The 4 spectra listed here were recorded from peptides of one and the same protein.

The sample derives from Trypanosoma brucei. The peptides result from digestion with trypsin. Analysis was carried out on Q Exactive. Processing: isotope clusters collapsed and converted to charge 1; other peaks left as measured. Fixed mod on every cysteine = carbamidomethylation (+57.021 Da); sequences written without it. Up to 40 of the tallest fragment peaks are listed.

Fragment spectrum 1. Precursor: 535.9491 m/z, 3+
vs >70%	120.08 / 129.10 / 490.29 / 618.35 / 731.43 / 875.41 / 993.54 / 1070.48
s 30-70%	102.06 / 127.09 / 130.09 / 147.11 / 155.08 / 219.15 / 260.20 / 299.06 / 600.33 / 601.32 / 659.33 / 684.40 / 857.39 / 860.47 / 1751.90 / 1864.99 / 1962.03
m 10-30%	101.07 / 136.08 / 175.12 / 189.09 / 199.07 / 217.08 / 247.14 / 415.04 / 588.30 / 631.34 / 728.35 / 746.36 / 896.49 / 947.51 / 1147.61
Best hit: KKDSEASEIQTELK
Conf.: 0.99
Interpreted peaks: immonium Q (101.07), immonium E (102.06), b2(2+) (129.10), y1-17 (130.09), y1 (147.11), internal SE-28 (189.09), internal SE-18 (199.07), internal SE (217.08), y2 (260.20), y4 (490.29), b5 (588.30), y5-18 (600.33), y5-17 (601.32), y5 (618.35), a6 (631.34), b6 (659.33), b7-18 (728.35), y6 (731.43), b7 (746.36), b8-18 (857.39), y7 (860.47), b8 (875.41), y8 (947.51)

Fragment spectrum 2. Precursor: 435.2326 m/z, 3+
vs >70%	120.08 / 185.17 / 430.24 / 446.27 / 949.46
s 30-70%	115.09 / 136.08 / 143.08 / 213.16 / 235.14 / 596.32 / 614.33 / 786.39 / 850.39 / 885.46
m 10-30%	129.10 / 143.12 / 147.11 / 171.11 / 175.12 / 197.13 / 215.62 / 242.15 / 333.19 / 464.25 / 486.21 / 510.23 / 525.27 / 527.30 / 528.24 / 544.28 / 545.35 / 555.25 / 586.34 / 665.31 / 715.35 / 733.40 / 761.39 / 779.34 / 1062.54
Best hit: AAVIVANHYAM(ox)K
Conf.: 0.99
Interpreted peaks: a2 (115.09), y1-18 (129.10), immonium Y (136.08), b2 (143.08), y1 (147.11), b3 (242.15), y4-64 (464.25), internal ANHY (486.21), y4 (528.24), y5 (665.31), y6-64 (715.35), y6 (779.34), y7-64 (786.39), y7 (850.39), y8-64 (885.46), y8 (949.46), y9 (1062.54)

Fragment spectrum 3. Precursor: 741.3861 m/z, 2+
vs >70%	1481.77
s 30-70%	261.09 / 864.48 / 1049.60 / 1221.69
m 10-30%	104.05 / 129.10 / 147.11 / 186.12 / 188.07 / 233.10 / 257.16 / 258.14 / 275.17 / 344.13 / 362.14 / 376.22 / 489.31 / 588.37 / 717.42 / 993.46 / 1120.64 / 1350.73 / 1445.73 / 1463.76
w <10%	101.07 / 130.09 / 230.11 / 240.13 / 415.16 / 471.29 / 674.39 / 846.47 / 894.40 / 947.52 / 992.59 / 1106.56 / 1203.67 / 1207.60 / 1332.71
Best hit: METAGKFEVLTQK
Conf.: 0.99
Interpreted peaks: immonium Q (101.07), immonium M (104.05), y1-18 (129.10), y1-17 (130.09), y1 (147.11), internal GK (186.12), internal TQ (230.11), a2 (233.10), y2-18 (257.16), y2-17 (258.14), b2 (261.09), y2 (275.17), b3-18 (344.13), b3 (362.14), y3 (376.22), b4-18 (415.16), y4-18 (471.29), y4 (489.31), y5 (588.37), y6 (717.42), y7-18 (846.47), y7 (864.48), b8 (894.40), y8 (992.59), y9 (1049.60), b10 (1106.56), y10 (1120.64), y11-18 (1203.67), b11 (1207.60), y11 (1221.69), y12-18 (1332.71), y12 (1350.73), precursor (1481.77)

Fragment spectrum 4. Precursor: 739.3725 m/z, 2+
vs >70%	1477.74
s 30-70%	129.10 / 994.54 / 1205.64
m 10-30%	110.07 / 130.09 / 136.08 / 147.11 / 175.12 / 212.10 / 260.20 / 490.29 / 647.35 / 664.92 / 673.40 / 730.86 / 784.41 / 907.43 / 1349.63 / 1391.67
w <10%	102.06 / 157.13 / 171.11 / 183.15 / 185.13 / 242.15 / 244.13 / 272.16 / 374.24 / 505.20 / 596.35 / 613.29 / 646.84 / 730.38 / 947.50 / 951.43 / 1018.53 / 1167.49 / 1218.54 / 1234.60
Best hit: KDSEASEIQTELK
Conf.: 0.99
Interpreted peaks: immonium E (102.06), y1-18 (129.10), y1-17 (130.09), y1 (147.11), b2 (244.13), y2 (260.20), y4 (490.29), precursor-18(2+) (730.38), precursor-17(2+) (730.86), y8 (947.50), y9 (1018.53), b11 (1218.54), y11 (1234.60), y12 (1349.63)

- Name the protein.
  Variant surface glycoprotein MITAT 1.2 (P26332).

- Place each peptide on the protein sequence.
  AAVIVANHYAMK (90-101), KKDSEASEIQTELK (311-324), KDSEASEIQTELK (312-324), METAGKFEVLTQK (378-390).

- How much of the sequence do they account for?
  8%, that is 39 of 476 residues.